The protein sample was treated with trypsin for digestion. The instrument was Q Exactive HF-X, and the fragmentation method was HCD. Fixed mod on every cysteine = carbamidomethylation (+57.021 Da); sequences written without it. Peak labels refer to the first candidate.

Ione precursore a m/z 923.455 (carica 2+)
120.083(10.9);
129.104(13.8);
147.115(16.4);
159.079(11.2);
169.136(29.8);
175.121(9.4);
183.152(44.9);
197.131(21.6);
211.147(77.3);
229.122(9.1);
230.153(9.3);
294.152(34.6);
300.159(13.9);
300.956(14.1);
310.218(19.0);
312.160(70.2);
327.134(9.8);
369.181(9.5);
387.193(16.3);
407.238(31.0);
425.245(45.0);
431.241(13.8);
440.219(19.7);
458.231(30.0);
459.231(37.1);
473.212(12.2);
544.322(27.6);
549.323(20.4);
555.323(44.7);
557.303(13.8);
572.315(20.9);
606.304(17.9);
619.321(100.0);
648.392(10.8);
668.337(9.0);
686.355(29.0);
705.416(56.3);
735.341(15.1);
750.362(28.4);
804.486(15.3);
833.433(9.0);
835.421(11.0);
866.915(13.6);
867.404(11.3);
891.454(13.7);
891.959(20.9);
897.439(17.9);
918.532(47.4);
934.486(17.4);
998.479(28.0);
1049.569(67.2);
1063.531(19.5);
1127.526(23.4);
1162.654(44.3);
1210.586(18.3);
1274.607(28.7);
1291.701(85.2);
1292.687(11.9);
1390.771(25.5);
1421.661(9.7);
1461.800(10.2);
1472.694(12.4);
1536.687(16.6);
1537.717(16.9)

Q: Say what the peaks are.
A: 147.12 is y1 +K, 294.15 is y2 +M(+15.99), 407.24 is y3 +L, 619.32 is y5 +PD, 750.36 is y6 +M, 897.44 is y7 +F, 998.48 is y8 +T, 1127.53 is y9 +E, 1274.61 is y10 +F, 1421.66 is y11 +F, 1536.69 is y12 +D, 866.92 is y14²⁺ +PV, 211.15 is b2 +LP, 310.22 is b3 +V, 425.25 is b4 +D, 572.32 is b5 +F, 129.10 is y1-H2O, 230.15 is y2-CH4SO, 555.32 is y5-CH4SO, 833.43 is y7-CH4SO, 440.22 is y7-H2O²⁺, 934.49 is y8-CH4SO, 1063.53 is y9-CH4SO, 1472.69 is y12-CH4SO, 183.15 is a2, 544.32 is a5, 891.45 is parent-CH4SO²⁺, 312.16 is internal-PVD, 459.23 is internal-PVDF, 473.21 is internal-PDLM(+15.99), 606.30 is internal-PVDFF, 735.34 is internal-PVDFFE, 120.08 is imm(F), 891.96 is parent-CH4SO²⁺ 13C

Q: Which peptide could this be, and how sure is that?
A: LPVDFFETFMPDLM(+15.99)K
Confidence: 0.99
Alternative assignments: none